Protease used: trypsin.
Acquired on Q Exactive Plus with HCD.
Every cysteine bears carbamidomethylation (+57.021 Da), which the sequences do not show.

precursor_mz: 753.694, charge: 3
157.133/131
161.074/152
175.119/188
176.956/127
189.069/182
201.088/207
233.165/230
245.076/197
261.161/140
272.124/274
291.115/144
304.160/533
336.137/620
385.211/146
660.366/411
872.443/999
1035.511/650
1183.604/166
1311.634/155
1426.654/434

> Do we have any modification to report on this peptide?
Negative.

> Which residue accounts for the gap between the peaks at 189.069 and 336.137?
Gap 147.068: phenylalanine (F), residue mass 147.068.

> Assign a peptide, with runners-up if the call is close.
GMFLAEAIDEFYPDLKDER [0.99]

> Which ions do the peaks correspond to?
y7 872.443; y8 1035.511; b3 336.137; y2 304.160; y11 1426.654; y5 660.366; internal AEA 272.124; internal FL-CO 233.165; internal AE 201.088; internal DE 245.076; y1 175.119; b2 189.069; y10 1311.634; a2 161.074; internal FL 261.161

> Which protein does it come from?
Glutamate synthase [NADPH] large chain (gltB, A0A0H3CDU5), residues 210 to 228.